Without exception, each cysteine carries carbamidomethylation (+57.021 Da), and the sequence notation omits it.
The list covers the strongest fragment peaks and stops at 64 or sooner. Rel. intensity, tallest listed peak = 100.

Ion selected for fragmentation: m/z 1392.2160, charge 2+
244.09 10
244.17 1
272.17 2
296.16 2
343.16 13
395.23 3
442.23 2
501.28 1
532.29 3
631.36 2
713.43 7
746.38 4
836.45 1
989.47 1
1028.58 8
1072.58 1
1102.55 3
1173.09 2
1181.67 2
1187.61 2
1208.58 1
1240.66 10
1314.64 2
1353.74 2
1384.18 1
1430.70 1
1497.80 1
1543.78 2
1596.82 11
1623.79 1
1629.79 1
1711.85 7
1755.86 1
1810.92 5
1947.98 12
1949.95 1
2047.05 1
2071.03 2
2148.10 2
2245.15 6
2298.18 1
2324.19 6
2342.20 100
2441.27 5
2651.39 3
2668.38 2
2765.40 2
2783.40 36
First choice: DQVVPPTVHVDGGEIPDSLDLVTGAPR, very strong, 99%
PTMs: none | Calculated mass: 2782.4137 Da | Mass error: +1.3 ppm | Matched intensity: 79% | Bond coverage: 17 of 26 | Protein: Actinorhodin polyketide putative beta-ketoacyl synthase 2 (SRIMR7_02400, A0ABY3YSM7) | Taxon: Streptomyces rimosus
Annotated peaks: 244.09 [b2]; 272.17 [y2]; 296.16 [internal PPT]; 343.16 [b3]; 395.23 [internal VPPT]; 442.23 [b4]; 501.28 [y5]; 532.29 [internal PPTVH]; 631.36 [internal PPTVHV]; 713.43 [y7]; 836.45 [b8]; 1028.58 [y10]; 1072.58 [b10]; 1187.61 [b11]; 1240.66 [y12]; 1353.74 [y13]; 1430.70 [b14]; 1543.78 [b15]; 1596.82 [y16]; 1623.79 [b16-NH3]; 1711.85 [y17]; 1755.86 [b17]; 1810.92 [y18]; 1947.98 [y19]; 2047.05 [y20]; 2148.10 [y21]; 2245.15 [y22]; 2324.19 [y23-H2O]; 2342.20 [y23]; 2441.27 [y24]; 2651.39 [y26-NH3]; 2668.38 [y26]

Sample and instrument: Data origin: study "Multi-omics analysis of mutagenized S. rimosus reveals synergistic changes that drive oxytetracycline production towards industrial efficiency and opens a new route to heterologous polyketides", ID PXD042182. Organism: Streptomyces rimosus subsp. rimosus. The sample: material: cells. Enzyme: trypsin. The spectra were recorded on Q Exactive HF. The software merged each recognised isotope cluster into one peak at charge 1.